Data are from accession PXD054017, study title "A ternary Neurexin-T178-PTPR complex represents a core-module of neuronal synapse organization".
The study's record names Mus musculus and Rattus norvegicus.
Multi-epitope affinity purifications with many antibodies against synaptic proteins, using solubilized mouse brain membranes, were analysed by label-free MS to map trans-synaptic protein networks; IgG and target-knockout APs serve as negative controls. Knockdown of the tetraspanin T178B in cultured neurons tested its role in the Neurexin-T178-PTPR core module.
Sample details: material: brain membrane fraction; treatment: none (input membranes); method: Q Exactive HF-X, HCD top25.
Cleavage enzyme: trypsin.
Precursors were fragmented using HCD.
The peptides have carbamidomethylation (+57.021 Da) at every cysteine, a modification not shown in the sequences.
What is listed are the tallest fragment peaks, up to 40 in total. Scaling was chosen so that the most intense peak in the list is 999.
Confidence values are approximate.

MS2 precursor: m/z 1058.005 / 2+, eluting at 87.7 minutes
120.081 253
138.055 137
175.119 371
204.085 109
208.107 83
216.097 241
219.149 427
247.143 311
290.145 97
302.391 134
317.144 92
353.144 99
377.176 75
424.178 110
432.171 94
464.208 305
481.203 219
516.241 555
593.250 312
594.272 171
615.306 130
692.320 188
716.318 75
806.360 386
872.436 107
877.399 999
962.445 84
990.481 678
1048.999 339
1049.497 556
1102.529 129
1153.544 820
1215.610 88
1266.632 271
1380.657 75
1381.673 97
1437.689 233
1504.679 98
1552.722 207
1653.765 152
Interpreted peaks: 175.119 is y(1), 290.145 is y(2), 377.176 is y(3), 464.208 is y(4), 593.250 is y(5), 692.320 is y(6), 806.360 is y(7), 877.399 is y(8), 990.481 is y(9), 1153.544 is y(10), 1266.632 is y(11), 1437.689 is y(13), 1552.722 is y(14), 1653.765 is y(15), 247.143 is b(2), 219.149 is a(2), 1048.999 is p-H2O++, 216.097 is internal SQ, 317.144 is internal SQT, 432.171 is internal SQTN(+0.98), 120.081 is imm(F), 1049.497 is p-H2O++ M+1
Proposed sequence: FVSQTN(+0.98)GNLYIANVESSDR (weak)